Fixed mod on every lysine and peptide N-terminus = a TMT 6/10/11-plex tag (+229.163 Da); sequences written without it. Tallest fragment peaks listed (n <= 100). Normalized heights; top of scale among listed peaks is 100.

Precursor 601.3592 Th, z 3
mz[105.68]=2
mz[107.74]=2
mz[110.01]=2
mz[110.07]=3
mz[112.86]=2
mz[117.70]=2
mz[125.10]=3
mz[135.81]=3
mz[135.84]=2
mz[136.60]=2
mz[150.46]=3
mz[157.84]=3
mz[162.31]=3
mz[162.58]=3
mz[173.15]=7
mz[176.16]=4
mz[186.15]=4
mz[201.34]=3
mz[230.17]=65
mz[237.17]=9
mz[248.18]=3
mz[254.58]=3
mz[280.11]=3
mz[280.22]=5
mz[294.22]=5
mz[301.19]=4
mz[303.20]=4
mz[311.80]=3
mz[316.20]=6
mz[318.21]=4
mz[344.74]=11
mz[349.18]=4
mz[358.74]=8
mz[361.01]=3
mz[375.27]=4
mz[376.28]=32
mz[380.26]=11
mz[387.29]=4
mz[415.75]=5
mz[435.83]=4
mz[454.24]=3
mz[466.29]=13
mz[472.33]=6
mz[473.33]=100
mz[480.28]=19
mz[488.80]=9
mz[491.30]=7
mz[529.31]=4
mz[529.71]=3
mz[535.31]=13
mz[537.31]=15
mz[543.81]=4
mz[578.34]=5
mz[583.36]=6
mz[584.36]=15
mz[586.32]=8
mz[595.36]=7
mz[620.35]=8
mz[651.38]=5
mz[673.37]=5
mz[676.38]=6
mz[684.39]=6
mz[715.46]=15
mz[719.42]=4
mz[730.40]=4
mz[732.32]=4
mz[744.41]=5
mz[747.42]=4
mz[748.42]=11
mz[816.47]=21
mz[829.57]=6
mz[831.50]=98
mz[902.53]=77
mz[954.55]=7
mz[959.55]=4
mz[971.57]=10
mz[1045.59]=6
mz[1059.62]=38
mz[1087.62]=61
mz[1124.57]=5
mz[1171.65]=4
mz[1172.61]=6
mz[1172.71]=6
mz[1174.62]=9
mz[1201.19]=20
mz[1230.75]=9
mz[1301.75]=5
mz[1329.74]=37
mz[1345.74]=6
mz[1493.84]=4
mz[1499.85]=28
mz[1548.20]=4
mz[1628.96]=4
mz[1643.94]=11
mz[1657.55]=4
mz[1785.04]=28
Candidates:
1. KEDQQLEPK 99%
Formula: C71[13C]12H139N16[15N]3O24; Monoisotopic mass: 1801.0554 Da; Mass error: +0.2 ppm; Bonds covered: 7 of 8; Precursor neutral mass: 1801.056 Da; Order taken from the database: L6-E7
Assigned peaks:
376.28  y1
473.33  y2
237.17  y2 2+
715.46  y4
971.57  y6
294.22  b1 2+
358.74  b2 2+
831.50  b3
959.55  b4
480.28  b4 2+
1087.62  b5
1329.74  b7
584.36  y3-H2O
954.55  y6-NH3
535.31  b5-H2O 2+
1059.62  a5
1301.75  a7
595.36  precursor-H2O 3+
230.17  intact tag

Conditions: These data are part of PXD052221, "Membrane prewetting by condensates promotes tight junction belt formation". The biological source of the sample is Canis lupus familiaris. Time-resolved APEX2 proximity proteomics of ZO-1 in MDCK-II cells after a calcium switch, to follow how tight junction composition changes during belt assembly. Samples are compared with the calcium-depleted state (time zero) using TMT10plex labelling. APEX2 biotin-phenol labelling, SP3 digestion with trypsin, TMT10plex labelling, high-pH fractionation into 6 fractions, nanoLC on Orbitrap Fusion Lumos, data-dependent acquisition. The digestion used trypsin. Instrument of acquisition: Orbitrap Fusion Lumos.